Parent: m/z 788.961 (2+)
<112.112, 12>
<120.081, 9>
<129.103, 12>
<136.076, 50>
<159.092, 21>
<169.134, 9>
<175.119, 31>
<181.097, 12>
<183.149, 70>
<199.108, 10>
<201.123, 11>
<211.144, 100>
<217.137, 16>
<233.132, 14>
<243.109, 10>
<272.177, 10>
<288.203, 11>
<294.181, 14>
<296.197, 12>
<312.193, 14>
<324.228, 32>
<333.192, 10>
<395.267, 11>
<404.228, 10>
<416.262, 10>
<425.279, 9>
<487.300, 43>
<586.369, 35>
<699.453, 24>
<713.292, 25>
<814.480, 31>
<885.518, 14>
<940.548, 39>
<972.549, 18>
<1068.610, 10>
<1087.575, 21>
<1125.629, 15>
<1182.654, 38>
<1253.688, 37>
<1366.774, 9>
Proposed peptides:
  (+26)-ALIAGGGAPEIELALR | good
PTMs: an acetaldehyde adduct on the N-terminus; Theoretical neutral mass: 1575.8984 Da; Explained intensity: 49%; Cleavages seen: 8 of 15; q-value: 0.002; From protein: T-complex protein 1 subunit delta (CCT4, P50991); Position in protein: 420-435; Organism: Homo sapiens; Residues the ladder does not order: A1-L2, G7-A8, P9-A14
Peak assignments:
- b(2)+, 211.14
- a(2)+, 183.15
- y(8)+, 940.55
- y(12)+, 1182.65
- y(13)+, 1253.69
- b(3)+, 324.23
- y(1)+, 175.12
- b(12)-H2O+, 1087.58
- y(11)+, 1125.63
- y(2)+, 288.20
- b(4)+, 395.27
- internal AGGG, 243.11
- y(10)+, 1068.61
- y(14)+, 1366.77

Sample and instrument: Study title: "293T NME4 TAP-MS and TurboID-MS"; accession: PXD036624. Taxonomy: Homo sapiens. Experimental condition: strain: HEK293T; material: cells; treatment: bait: NME4. The digesting enzyme was trypsin. Fragmentation by HCD; spectra measured on Q Exactive HF.